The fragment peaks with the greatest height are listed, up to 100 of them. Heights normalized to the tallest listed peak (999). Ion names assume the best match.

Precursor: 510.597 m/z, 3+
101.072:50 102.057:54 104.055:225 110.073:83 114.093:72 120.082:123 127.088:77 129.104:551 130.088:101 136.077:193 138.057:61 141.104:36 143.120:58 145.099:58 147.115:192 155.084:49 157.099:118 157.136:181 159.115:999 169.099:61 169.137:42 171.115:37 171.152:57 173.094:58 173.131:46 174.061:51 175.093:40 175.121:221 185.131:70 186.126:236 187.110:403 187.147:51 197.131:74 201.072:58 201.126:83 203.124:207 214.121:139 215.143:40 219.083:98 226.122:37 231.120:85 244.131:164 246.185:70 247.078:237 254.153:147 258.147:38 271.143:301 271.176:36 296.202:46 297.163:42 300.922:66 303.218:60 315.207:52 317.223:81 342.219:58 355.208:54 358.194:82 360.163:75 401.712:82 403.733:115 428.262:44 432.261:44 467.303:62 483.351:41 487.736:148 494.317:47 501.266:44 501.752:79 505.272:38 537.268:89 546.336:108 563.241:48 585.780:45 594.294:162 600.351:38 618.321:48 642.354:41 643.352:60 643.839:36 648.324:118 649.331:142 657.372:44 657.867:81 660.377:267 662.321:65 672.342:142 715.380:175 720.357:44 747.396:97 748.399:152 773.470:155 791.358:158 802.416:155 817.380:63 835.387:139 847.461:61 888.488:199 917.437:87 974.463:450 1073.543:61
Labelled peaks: y1 +R at 175.121, y2 +K at 303.218, y3 +E at 432.261, y5 +AD at 618.321, y6 +P at 715.380, y6(2+) at 358.194, y7 +S at 802.416, y7(2+) at 401.712, y8 +D at 917.437, y9 +G at 974.463, y9(2+) at 487.736, y10 +V at 1073.543, y10(2+) at 537.268, y11(2+) +N at 594.294, y13(2+) +GV at 672.342, b2 +SV at 187.110, b3 +G at 244.131, y11-NH3(2+) at 585.780, b2-H2O at 169.099, b3-H2O at 226.122, a2 at 159.115, int. GVN at 271.143, immonium E at 102.057
ID: SVGVNVGDSPADEKR
Conf.: 99%
Elemental formula: C62H104N20O25 | Calculated monoisotopic mass: 1528.7481 Da | Bonds covered: 12 of 14 | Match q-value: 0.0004 | Measured neutral mass: 1528.769 Da | Peptide ends: one end was not made by the enzyme | Stretches of unproven order: S1-V2, A11-D12

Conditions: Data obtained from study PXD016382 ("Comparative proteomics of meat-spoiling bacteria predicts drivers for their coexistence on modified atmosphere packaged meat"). Recorded for this sample: material: bacterial cells; medium: meat simulation medium; time: exponential growth phase. Proteins were subjected to digestion with trypsin. The spectra come from Q Exactive HF-X, and fragmentation was by HCD.